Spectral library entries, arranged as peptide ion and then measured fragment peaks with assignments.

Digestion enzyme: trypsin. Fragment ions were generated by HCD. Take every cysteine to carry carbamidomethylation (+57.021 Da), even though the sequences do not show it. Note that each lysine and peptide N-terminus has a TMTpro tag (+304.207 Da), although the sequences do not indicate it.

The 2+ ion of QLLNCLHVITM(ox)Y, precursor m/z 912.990
104.053	4	immonium M
110.072	82	immonium H
183.113	9	?
190.053	44	?
201.124	9	?
209.140	6	?
228.134	6	?
229.118	4	?
230.171	8	?
237.135	7	?
246.091	9	?
249.090	6	?
255.098	8	?
305.215	6	tag ion
319.096	47	?
329.117	6	y2
332.209	4	?
345.159	4	?
350.219	5	LHV internal
354.166	4	?
359.175	10	?
387.246	5	?
390.169	20	?
395.759	8	?
400.154	6	?
418.165	65	?
421.757	14	?
430.165	5	y3
433.274	13	b1
451.320	50	?
467.261	22	?
474.202	4	?
478.299	5	?
546.358	13	b2
549.206	14	?
564.405	8	?
578.336	36	?
587.287	4	?
592.333	87	b7^2
627.870	11	?
641.867	27	b8^2
659.442	18	b3
661.457	100	?
663.248	4	?
698.409	8	b9^2
712.334	13	?
739.928	7	b10-18^2
771.505	8	?
772.488	15	?
773.485	15	b4
776.332	38	?
789.516	7	?
842.505	9	?
859.476	5	?
900.548	5	?
904.017	5	?
905.520	4	a5
918.559	10	?
933.515	29	b5
955.591	8	?
1018.603	7	a6
1046.599	53	b6
1049.600	12	?
1183.658	7	b7
Estimated probability: 99%